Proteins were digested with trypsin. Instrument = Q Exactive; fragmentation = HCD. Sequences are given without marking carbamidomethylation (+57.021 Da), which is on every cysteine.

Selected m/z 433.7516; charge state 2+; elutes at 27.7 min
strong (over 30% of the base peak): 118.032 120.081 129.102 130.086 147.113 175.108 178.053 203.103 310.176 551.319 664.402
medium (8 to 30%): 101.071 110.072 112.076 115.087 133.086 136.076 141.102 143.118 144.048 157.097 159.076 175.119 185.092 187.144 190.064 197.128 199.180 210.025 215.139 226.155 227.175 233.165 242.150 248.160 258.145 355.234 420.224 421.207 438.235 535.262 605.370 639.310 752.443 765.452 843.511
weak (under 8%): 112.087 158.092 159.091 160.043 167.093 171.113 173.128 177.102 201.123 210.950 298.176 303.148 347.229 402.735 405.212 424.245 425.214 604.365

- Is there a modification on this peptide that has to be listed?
  No, there is none to report.

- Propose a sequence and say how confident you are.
  * TTILQYK - confident, 99%

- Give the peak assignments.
  130.086 = y1-NH3; 175.108 = a2; 310.176 = y2; 551.319 = y4; 129.102 = y1-H2O; 664.402 = y5; 203.103 = b2; 147.113 = y1; 101.071 = immonium Q; 421.207 = y3-NH3; 136.076 = immonium Y; 355.234 = int. ILQ; 185.092 = b2-H2O; 420.224 = y3-H2O; 438.235 = y3; 765.452 = y6; 298.176 = b3-H2O; 405.212 = int. LQY

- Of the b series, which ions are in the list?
  b2.

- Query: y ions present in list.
  y1, y2, y3, y4, y5 and y6.

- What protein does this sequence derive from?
  VWFA domain-containing protein (A0A1I8FZQ7), residues 897 to 903 (other genes whose proteins hold it: 6).

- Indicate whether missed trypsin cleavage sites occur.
  It has none.